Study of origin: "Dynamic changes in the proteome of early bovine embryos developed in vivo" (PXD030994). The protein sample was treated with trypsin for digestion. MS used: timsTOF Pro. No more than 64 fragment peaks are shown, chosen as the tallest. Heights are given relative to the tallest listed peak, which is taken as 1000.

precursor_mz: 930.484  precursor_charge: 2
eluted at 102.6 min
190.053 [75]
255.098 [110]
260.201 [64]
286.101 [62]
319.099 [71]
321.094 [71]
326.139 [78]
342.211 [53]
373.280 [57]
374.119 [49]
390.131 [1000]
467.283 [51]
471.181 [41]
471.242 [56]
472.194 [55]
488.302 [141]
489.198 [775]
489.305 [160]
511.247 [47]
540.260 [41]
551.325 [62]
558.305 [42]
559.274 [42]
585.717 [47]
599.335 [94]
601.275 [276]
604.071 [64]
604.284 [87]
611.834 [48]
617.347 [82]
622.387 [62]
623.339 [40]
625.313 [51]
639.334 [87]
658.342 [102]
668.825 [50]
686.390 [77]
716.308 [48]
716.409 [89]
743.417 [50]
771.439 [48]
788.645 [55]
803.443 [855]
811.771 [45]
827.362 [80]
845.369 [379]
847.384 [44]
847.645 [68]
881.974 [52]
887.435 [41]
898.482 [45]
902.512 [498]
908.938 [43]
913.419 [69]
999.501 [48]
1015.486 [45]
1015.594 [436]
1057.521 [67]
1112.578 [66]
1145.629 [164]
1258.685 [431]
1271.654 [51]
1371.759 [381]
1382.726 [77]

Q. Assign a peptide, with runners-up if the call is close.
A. [Acetyl]-M[Oxidation]EAVLNELVSVEDLLK
How sure: 99%

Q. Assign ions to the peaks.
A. [(190.053, "b1"), (255.098, "b2-CH4SO"), (260.201, "y2"), (319.099, "b2"), (373.280, "y3"), (390.131, "b3"), (471.181, "b4-H2O"), (471.242, "int(EDLL)"), (488.302, "y4"), (489.198, "b4"), (599.335, "y5-H2O"), (617.347, "y5"), (686.390, "y12++"), (716.409, "y6"), (771.439, "y14++"), (803.443, "y7"), (827.362, "b7-H2O"), (845.369, "b7"), (898.482, "p-CH4SO++"), (902.512, "y8"), (1015.594, "y9"), (1057.521, "b9"), (1258.685, "y11"), (1371.759, "y12")]